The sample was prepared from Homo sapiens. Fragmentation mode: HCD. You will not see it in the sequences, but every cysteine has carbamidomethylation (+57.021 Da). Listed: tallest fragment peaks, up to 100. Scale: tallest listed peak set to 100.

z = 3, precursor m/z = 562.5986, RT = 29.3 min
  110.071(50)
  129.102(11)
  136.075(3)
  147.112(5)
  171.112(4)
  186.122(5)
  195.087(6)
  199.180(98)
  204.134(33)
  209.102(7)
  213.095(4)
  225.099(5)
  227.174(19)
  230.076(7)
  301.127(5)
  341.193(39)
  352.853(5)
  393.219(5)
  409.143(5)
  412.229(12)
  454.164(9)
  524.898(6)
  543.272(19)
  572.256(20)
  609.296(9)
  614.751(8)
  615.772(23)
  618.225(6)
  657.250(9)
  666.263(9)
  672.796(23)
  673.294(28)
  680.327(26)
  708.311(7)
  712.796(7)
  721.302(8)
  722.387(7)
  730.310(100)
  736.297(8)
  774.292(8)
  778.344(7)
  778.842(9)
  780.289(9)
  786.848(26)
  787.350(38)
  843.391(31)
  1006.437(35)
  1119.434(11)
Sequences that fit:
1) LLN[Deamidated]NSHYYHMAHGK (very likely, 85%)
2) LLNN[Deamidated]SHYYHMAHGK (long shot, 15%)
Modified residues: deamidation on N3 | Monoisotopic mass: 1684.7780 Da | Precursor mass error: -2.4 ppm | Cleavages seen: 12 of 13 | From protein: Dihydrolipoyl dehydrogenase, mitochondrial (DLD, P09622) | Order not shown by the fragments: Y8-H9
Explained peaks for the first candidate:
110.071  imm H
129.102  y1-H2O
136.075  imm Y
147.112  y1
186.122  y2-H2O
195.087  int. HG
199.180  a2
204.134  y2
209.102  int. AH
227.174  b2
230.076  int. N[Deamidated]N
301.127  int. HY
341.193  y3
412.229  y4
454.164  int. N[Deamidated]NSH
524.898  y13³⁺
543.272  b5
572.256  b9²⁺
615.772  y10²⁺
672.796  y11²⁺
673.294  b11²⁺
680.327  b6
721.302  y12-H2O²⁺
730.310  y12²⁺
778.344  y13-NH3²⁺
778.842  y13-NH3²⁺ M+1
786.848  y13²⁺
787.350  y13²⁺ M+1
843.391  b7
1006.437  y8